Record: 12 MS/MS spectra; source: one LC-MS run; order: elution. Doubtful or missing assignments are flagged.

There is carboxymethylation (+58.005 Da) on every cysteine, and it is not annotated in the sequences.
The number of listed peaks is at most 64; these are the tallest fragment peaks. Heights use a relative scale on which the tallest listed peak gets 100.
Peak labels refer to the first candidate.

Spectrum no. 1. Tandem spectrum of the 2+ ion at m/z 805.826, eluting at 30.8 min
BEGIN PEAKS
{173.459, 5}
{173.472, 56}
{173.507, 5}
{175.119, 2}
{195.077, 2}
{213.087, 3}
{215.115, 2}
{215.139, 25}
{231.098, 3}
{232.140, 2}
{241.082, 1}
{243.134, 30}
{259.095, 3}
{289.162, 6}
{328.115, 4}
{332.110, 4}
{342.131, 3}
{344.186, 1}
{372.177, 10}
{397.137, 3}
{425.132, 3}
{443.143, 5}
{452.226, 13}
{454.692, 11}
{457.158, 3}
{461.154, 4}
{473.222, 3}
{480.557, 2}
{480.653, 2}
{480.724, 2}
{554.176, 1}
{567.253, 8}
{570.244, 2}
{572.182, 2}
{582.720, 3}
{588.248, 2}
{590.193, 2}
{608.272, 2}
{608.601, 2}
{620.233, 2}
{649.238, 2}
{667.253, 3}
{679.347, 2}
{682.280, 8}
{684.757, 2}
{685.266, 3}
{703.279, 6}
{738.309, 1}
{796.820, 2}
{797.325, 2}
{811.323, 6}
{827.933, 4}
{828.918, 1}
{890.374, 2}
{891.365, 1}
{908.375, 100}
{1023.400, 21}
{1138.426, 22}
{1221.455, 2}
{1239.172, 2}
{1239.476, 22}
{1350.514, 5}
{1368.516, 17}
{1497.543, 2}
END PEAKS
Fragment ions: 175.119: y1, 213.087: internal DP, 215.115: y2-NH3, 215.139: a2, 231.098: internal ET, 232.140: y2, 241.082: internal EE-H2O, 243.134: b2, 259.095: internal EE, 289.162: y3, 328.115: internal DDP, 332.110: internal TDD, 342.131: internal DPE, 344.186: a3, 372.177: b3, 452.226: y4, 454.692: y8++, 457.158: internal DDPE, 461.154: internal ETDD, 473.222: b4, 567.253: y5, 570.244: b5-H2O, 588.248: b5, 682.280: y6, 684.757: y12++, 685.266: b6-H2O, 703.279: b6, 796.820: precursor-H2O++, 797.325: precursor-H2O++ M+1, 811.323: y7, 890.374: y8-H2O, 908.375: y8, 1023.400: y9, 1138.426: y10, 1221.455: y11-H2O, 1239.476: y11, 1350.514: y12-H2O, 1368.516: y12, 1497.543: y13
Likeliest peptide: LEETDDPEDDYGGR, 99%
Residues the ladder does not order: none

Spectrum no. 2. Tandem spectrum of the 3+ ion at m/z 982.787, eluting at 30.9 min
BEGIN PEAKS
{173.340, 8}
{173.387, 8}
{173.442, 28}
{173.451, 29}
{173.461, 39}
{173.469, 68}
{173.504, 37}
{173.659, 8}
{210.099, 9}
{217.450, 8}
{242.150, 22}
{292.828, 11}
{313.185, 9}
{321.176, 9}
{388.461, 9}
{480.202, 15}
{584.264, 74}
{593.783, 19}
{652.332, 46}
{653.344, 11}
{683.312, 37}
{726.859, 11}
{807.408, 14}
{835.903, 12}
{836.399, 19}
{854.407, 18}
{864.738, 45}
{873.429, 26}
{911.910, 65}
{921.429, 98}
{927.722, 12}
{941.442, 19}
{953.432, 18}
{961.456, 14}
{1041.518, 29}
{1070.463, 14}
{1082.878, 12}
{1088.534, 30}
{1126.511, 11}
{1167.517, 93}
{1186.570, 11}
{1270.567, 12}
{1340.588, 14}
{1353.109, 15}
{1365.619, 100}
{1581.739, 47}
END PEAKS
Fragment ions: 242.150: b2, 313.185: b3, 321.176: y3, 584.264: y11++, 652.332: y6, 683.312: y13++, 726.859: b15++, 873.429: b8, 953.432: y19++, 1041.518: b10, 1070.463: y10, 1167.517: y11, 1353.109: y27++, 1365.619: y13, 1581.739: b16
Likeliest peptide: IQASSEKEPAPDAGAEPTPTDSDPAYSSK, 90%
Residues the ladder does not order: I1-Q2, S4-E8, P9-A10, P11-A15, P17-T18, T20-D23, P24-Y26, S27-K29

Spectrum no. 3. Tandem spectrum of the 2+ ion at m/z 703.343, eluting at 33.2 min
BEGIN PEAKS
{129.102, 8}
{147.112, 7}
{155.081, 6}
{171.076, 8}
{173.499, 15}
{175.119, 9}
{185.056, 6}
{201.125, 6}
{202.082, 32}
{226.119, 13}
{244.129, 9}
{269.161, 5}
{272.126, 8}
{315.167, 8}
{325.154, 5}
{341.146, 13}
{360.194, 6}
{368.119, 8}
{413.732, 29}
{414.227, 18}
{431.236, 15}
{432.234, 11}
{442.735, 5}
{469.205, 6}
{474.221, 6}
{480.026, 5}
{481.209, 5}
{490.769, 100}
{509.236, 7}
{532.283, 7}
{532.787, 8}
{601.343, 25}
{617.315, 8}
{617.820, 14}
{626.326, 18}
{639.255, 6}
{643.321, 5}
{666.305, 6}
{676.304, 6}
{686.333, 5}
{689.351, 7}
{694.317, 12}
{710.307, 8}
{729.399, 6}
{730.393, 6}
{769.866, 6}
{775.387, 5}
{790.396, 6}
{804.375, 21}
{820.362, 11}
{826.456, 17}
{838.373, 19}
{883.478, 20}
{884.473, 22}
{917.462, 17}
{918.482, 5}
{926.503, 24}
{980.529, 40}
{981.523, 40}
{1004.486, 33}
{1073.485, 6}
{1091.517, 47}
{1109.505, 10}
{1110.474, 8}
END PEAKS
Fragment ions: 129.102: y1-H2O, 147.112: y1, 185.056: b2-NH3, 202.082: b2, 315.167: b3, 414.227: y4-H2O, 689.351: y6, 804.375: y7, 917.462: y8, 1004.486: y9, 1091.517: y10
Likeliest peptide: SNLSSLDEQEGVK, 99%
Protein: Gamma-glutamylcyclotransferase (GGCT, A0A8D0ZGK5); Residues the ladder does not order: S1-N2, E8-V12

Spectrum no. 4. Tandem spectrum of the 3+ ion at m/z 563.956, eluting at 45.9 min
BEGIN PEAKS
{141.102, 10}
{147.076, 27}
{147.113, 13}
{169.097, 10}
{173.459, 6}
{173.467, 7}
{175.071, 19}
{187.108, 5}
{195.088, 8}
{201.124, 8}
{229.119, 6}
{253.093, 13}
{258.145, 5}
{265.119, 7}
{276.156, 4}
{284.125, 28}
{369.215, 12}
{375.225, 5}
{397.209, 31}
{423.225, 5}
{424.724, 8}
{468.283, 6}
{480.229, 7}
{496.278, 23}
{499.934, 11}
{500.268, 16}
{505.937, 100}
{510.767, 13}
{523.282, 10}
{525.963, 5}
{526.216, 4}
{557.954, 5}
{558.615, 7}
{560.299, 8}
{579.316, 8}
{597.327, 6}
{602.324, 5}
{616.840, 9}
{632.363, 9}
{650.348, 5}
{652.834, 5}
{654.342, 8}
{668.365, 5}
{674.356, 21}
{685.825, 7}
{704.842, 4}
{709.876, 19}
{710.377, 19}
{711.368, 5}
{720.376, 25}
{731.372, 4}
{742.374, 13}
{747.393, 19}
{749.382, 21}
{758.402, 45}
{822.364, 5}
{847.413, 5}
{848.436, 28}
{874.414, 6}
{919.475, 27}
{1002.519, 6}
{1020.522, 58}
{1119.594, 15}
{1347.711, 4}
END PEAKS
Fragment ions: 141.102: internal PA-CO, 147.076: a2, 147.113: y1, 169.097: internal PA, 175.071: b2, 201.124: internal VT, 229.119: internal DL, 258.145: y2-H2O, 276.156: y2, 284.125: internal PAD, 375.225: y3, 397.209: internal PADL, 424.724: y7++, 496.278: internal PADLV, 505.937: y14+++, 510.767: y9++, 557.954: precursor-H2O+++, 560.299: y10++, 597.327: internal PADLVT, 616.840: y11++, 632.363: y5, 674.356: y12++, 709.876: y13++, 710.377: y13++ M+1, 747.393: y6, 758.402: y14++, 848.436: y7, 919.475: y8, 1002.519: y9-H2O, 1020.522: y9, 1119.594: y10, 1347.711: y12
Likeliest peptide: SSPADLVTATDEKVEK, 99%
Protein: Inositol monophosphatase 1 (IMPA1, O77591); Residues the ladder does not order: E12-K13

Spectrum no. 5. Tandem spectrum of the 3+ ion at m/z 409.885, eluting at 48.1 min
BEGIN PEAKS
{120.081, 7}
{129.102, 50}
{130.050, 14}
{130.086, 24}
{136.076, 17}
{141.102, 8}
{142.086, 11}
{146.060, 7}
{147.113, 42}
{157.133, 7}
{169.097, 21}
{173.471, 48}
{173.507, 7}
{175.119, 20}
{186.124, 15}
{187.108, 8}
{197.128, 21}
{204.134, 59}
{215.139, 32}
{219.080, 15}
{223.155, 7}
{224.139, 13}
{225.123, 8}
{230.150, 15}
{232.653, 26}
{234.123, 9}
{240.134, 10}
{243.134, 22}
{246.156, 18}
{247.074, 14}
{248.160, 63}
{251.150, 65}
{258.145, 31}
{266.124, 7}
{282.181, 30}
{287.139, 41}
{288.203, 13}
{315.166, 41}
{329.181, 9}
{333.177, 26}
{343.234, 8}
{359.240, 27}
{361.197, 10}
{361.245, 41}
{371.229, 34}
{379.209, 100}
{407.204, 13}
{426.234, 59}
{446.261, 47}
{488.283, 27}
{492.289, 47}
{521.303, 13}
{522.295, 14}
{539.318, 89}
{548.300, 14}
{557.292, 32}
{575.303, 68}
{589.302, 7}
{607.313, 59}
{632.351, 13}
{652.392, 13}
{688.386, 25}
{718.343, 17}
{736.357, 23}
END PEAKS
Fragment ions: 129.102: y1-H2O, 130.086: y1-NH3, 147.113: y1, 223.155: a2, 230.150: y2-H2O, 248.160: y2, 251.150: b2, 343.234: y3-H2O, 361.197: b3-H2O, 361.245: y3, 379.209: b3, 492.289: b4, 589.302: y5-H2O, 607.313: y5, 736.357: b6
Likeliest peptide: LHQLEDMLTK, 99%
Residues the ladder does not order: L1-H2
Another precursor seems to contribute: KEPALLELEGK/3 at m/z 409.57, with 204.134: y2, 258.145: b2, 333.177: y3, 426.234: b4, 446.261: y4, 539.318: b5, 575.303: y5, 688.386: y6

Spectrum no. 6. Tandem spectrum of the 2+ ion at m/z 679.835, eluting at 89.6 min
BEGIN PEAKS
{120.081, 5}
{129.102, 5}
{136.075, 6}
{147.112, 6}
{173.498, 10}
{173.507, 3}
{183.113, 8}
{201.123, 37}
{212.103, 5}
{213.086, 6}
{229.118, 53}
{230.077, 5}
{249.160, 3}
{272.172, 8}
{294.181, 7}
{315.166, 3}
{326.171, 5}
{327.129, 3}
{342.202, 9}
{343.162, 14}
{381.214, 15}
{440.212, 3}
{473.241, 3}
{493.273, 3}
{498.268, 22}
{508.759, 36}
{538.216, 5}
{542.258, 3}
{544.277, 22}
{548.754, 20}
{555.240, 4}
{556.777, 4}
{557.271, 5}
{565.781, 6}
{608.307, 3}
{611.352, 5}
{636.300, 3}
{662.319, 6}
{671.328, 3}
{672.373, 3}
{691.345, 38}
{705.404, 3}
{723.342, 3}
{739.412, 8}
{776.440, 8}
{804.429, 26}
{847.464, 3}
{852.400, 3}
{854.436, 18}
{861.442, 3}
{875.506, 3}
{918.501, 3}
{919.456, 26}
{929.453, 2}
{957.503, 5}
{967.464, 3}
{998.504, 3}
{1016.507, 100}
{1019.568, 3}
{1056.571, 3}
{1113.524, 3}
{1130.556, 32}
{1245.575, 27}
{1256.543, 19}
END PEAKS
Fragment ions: 120.081: immonium F, 129.102: y1-H2O, 136.075: immonium Y, 147.112: y1, 201.123: a2, 212.103: internal NP, 213.086: internal PD, 229.118: b2, 230.077: internal DN, 294.181: y2, 315.166: a3, 326.171: internal PDI, 327.129: internal DNP, 343.162: b3, 381.214: y3, 440.212: b4, 473.241: internal PDIF, 508.759: y8++, 538.216: b5-NH3, 544.277: y4, 555.240: b5, 556.777: y9-H2O++, 557.271: y9-NH3++, 565.781: y9++, 636.300: internal PDIFY, 671.328: precursor-NH3++, 691.345: y5, 804.429: y6, 919.456: y7, 998.504: y8-H2O, 1016.507: y8, 1113.524: y9-NH3, 1130.556: y9, 1245.575: y10
Likeliest peptide: IDNPDIFYSFK, 99%
Residues the ladder does not order: none

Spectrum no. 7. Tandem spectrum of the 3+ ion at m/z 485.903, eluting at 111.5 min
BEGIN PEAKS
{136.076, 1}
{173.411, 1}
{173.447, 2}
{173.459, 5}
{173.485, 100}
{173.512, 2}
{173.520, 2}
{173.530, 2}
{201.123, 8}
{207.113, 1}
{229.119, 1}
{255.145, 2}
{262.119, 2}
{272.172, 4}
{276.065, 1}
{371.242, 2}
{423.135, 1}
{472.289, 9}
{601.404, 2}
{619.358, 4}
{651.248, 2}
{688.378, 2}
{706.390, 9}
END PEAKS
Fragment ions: 201.123: a2, 229.119: b2, 255.145: y2-NH3, 272.172: y2, 371.242: y3, 423.135: internal FNC, 472.289: y4, 619.358: y5, 651.248: b5, 688.378: y6-H2O, 706.390: y6
Likeliest peptide: DLFNCVSFTVPR, 99%
Residues the ladder does not order: D1-L2, F3-C5, P11-R12

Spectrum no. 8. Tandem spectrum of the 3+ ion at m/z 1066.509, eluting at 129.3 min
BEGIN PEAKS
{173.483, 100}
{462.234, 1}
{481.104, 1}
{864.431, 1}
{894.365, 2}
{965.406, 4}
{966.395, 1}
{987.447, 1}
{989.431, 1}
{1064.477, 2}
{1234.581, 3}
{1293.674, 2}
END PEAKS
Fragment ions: 462.234: y4, 864.431: b8, 894.365: y8, 965.406: y9, 1064.477: y10, 1234.581: y12
Likeliest peptide: WLSAASTFPVYDPASGAELGLVADCGVSEAR, 60%

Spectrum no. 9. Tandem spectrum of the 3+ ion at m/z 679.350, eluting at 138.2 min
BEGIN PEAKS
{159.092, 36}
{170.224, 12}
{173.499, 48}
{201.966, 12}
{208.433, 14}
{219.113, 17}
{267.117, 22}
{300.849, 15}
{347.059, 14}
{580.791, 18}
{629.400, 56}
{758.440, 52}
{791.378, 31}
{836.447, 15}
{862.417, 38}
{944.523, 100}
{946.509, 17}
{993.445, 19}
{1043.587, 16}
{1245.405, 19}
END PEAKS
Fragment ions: 159.092: immonium W, 267.117: a2, 629.400: y6, 758.440: y7, 791.378: b8, 862.417: b9, 944.523: y8, 1043.587: y9
Likeliest peptide: YMGSGPVVAMVWEGLNVVK, 90%
Residues the ladder does not order: Y1-V8, G14-K19

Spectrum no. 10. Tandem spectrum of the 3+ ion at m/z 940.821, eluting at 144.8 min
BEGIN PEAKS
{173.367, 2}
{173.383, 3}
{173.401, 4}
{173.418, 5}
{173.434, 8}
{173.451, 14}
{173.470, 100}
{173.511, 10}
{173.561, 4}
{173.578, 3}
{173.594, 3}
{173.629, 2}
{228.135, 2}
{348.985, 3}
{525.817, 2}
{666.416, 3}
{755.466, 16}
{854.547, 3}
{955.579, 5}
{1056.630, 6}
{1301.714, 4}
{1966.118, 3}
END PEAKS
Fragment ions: 755.466: y7, 955.579: y9, 1056.630: y10, 1301.714: y12
Likeliest peptide: AESLTFQTWGADVINMTTVPEVVLAK, 60%

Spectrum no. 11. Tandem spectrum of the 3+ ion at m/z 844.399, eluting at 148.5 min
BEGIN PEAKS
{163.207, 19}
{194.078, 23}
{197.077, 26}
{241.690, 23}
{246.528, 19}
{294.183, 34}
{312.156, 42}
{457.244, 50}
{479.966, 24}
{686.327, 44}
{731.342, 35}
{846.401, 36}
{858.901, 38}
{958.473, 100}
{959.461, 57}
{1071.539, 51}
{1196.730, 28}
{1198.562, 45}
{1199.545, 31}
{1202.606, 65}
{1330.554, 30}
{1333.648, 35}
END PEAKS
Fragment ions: 294.183: y2, 312.156: b3-H2O, 457.244: y3, 686.327: b6, 731.342: y5, 958.473: y7, 1071.539: y8, 1198.562: b11, 1202.606: y9, 1333.648: y10
Likeliest peptide: DTLQDIDPATQMMILNCIYFK, 90%
Residues the ladder does not order: D1-I6, D7-Q11, L15-N16, C17-I18, F20-K21

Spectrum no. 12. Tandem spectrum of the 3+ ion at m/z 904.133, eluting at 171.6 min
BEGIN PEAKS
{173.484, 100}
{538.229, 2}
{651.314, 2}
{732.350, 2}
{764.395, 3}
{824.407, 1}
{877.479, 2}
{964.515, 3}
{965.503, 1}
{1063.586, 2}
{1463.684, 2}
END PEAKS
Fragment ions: 538.229: y4, 651.314: y5, 732.350: b7, 764.395: y6, 877.479: y7, 964.515: y8, 1063.586: y9, 1463.684: b14
Likeliest peptide: VGYTPDVLTDTTAELAVSLLLTTCR, 90%
Residues the ladder does not order: V1-V7, L8-E14, L15-A16, T22-R25

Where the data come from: The analysed material came from Sus scrofa. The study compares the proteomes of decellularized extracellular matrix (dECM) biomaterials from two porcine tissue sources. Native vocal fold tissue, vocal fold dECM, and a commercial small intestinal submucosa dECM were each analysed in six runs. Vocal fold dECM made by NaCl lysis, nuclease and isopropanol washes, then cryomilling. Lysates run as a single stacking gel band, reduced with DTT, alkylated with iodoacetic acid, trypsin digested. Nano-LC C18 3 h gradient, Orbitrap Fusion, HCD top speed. The peptides come from proteins digested with trypsin. Spectra were acquired on Orbitrap Fusion.